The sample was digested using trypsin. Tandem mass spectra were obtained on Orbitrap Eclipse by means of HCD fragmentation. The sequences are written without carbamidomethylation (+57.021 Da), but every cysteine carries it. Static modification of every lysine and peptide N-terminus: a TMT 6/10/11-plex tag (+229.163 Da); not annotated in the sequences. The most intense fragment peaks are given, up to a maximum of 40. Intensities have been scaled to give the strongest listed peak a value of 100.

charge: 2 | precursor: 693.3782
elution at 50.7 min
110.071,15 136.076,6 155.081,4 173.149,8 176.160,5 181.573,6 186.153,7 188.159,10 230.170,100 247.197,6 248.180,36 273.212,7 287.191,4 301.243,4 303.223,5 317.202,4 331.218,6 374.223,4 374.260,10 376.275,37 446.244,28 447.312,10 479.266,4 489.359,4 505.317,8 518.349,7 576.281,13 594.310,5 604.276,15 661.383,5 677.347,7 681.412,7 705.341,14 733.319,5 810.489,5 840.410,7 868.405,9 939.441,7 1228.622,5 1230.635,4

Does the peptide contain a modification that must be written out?
Modifications to report: none.

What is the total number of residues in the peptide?
It contains 8 residues.

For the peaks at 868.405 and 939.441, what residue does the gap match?
Subtraction gives 71.036, which matches the residue mass of alanine (A) (71.037).

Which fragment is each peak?
y1 +K (376.275); y2 +A (447.312); y3 +A (518.349); y4 +Y (681.412); b1 +T (331.218); b2 +D (446.244); b4 +MQ (705.341); b5 +Y (868.405); b6 +A (939.441); a1 (303.223); a4 (677.347); a5 (840.410); imm(Y) (136.076); tag ion (230.170)

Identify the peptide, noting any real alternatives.
1) TDMQYAAK (0.99)

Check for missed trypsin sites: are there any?
No missed sites.

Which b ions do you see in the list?
b1, b2, b4, b5 and b6.

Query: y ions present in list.
y1, y2, y3 and y4.

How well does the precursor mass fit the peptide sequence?
A theoretical m/z of 693.3786 puts the error at -0.6 ppm.